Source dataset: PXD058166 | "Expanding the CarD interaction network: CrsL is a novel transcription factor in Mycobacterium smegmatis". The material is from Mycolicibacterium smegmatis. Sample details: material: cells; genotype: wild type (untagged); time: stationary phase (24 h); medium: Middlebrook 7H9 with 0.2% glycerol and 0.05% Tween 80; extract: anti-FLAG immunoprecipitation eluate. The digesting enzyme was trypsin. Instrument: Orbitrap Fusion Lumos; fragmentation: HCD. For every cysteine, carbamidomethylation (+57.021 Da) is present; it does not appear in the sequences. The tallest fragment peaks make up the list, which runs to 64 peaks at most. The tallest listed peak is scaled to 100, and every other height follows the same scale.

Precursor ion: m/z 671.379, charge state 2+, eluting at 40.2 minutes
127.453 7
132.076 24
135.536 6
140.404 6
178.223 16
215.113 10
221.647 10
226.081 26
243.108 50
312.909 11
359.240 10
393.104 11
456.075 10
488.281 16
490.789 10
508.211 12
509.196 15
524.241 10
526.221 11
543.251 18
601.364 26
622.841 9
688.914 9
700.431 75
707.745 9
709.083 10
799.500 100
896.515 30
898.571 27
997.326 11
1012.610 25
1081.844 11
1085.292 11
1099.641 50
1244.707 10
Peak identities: a2 at 215.11 | b2-NH3 at 226.08 | b2 at 243.11 | y3 at 359.24 | y4 at 488.28 | b5-NH3 at 526.22 | b5 at 543.25 | y5 at 601.36 | y6 at 700.43 | y7 at 799.50 | y8 at 898.57 | y9 at 1012.61 | y10 at 1099.64
Peptide candidates:
- NQSNVVVIEALR 0.99
Elemental formula: C57H100N18O19; Theoretical neutral mass: 1340.7412 Da; Cleavages seen: 8 of 11; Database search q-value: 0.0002; Protein match: O-antigen/lipopolysaccharide ABC transporter ATP-binding protein RfbE (rfbE, I7GGD1); Residues: 43-54; Species: Mycolicibacterium smegmatis; Precursor neutral mass: 1340.743 Da; Residues whose order the peaks leave open: N1-Q2, A10-R12